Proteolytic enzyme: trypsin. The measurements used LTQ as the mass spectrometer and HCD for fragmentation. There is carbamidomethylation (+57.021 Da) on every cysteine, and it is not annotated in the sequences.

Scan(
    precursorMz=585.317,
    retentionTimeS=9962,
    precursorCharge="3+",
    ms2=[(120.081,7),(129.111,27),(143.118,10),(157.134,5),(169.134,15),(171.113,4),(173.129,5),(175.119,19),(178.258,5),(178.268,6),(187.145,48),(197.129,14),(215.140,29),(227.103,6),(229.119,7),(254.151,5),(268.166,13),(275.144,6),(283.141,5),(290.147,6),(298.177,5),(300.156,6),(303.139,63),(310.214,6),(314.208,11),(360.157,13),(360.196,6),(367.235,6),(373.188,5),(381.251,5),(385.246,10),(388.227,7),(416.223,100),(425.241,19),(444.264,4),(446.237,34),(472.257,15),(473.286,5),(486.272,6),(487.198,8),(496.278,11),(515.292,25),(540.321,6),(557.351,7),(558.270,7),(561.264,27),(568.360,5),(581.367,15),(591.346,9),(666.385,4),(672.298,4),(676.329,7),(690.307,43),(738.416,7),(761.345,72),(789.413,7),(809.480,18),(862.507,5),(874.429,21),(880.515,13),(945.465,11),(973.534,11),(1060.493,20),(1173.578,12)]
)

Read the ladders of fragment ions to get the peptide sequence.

Taking the precursor at m/z 585.317 with its charge of 3+, we get a neutral mass of 1752.929 Da.

y series, reading in from the C-terminus, initial value water plus a proton (19.018):
y1 175.119: +156.101 = R
y2 290.147: +115.028 = D
y 446.237: +156.090 = a gap that may be R, or G + V (this step gives no order)
y 561.264: +115.027 = a gap consistent with D
y 690.307: +129.043 = E
y 761.345: +71.038 = A
y 874.429: +113.084 = L/I
y 945.465: +71.036 = A
y 1060.493: +115.028 = D
y 1173.578: +113.085 = L/I
Going from the last y ion to the whole peptide (MH+): 580.36 = residues left unassigned

b series, read from the N-terminus, beginning at a proton (1.007):
b2 215.140: +214.133 = a gap that may be L/I + T (this step gives no order)
b3 314.208: +99.068 = V
b4 385.246: +71.038 = A
b6 581.367: +196.121 = a gap that may be P + V (this step gives no order)
b8 809.480: +228.113 = a gap that may be D + L/I, or E + V, or M + P (this step gives no order)
b9 880.515: +71.035 = A

From these steps alone: <gap 214.133>VA<gap 196.121>LDALAE<gap 115.027><gap 156.090>DR. Read L as L or I.

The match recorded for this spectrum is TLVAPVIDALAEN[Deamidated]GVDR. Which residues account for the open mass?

214.133 = TL (calculated 214.132)
196.121 = PV (calculated 196.121)
115.027 = N[Deamidated] (calculated 115.027)
156.090 = GV (calculated 156.090)
Total: 1752.926 Da calculated, 1752.929 Da from the precursor.

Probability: 99%
Peak identities:
y(1) +R: 175.119
y(2) +D: 290.147
y(4) +GV: 446.237
y(5) +N[Deamidated]: 561.264
y(6) +E: 690.307
y(7) +A: 761.345
y(8) +L: 874.429
y(9) +A: 945.465
y(10) +D: 1060.493
y(11) +I: 1173.578
b(2) +TL: 215.140
b(3) +V: 314.208
b(4) +A: 385.246
b(6) +PV: 581.367
b(8) +ID: 809.480
b(9) +A: 880.515
y(6)-H2O: 672.298
b(2)-H2O: 197.129
b(4)-H2O: 367.235
b(9)-H2O: 862.507
a(2): 187.145
internal VA-CO: 143.118
internal VA: 171.113
internal ID: 229.119
internal VAP: 268.166
internal IDA: 300.156
internal PVI: 310.214
internal LVAP: 381.251
internal PVID: 425.241
internal PVIDA: 496.278